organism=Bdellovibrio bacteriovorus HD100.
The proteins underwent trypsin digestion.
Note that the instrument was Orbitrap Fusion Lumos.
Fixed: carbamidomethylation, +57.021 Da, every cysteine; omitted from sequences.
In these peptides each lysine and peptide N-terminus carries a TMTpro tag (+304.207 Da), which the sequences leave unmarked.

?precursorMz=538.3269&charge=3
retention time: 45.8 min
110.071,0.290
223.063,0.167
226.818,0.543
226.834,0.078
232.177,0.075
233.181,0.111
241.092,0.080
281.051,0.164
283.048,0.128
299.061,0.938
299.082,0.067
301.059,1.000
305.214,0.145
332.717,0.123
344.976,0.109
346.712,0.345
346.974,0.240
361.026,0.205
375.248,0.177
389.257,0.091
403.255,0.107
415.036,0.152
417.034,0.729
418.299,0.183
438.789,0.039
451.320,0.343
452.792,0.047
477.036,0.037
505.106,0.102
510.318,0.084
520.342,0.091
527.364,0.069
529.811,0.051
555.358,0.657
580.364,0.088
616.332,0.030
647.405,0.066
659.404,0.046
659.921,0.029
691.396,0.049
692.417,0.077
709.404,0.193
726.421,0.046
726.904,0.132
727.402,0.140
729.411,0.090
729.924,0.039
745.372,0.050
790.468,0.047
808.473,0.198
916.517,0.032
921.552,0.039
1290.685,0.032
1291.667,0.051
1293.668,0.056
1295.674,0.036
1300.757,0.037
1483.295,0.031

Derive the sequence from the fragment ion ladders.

The precursor appears at m/z 538.3269 with charge 3+; its neutral mass is 1611.959 Da.

Reading the y ions from the C-terminus, with water plus a proton (19.018) as the start:
y1 451.320: +432.302 = K(+304.21)
y2 580.364: +129.044 = E
y3 709.404: +129.040 = E
y4 808.473: +99.069 = V
y5 921.552: +113.079 = L/I
MH+ - last y ion: 691.41 = a stretch that the mass alone does not identify

b ladder from the N-terminus, baseline proton = 1.007:
b1 418.299: +417.292 = L/I with the terminal +304.21
b2 555.358: +137.059 = H
b3 692.417: +137.059 = H

Peptide: LHHLVEEK | calculated mass: 1611.959 Da. Note that the steps do not separate L from I.

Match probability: 99%
Annotated peaks: 110.071 imm. H, 305.214 whole tag, 346.712 b3^2+, 403.255 b4^2+, 418.299 b1, 451.320 y1, 452.792 b5^2+, 527.364 a2, 529.811 y6^2+, 555.358 b2, 580.364 y2, 691.396 y3-H2O, 692.417 b3, 709.404 y3, 790.468 y4-H2O, 808.473 y4, 921.552 y5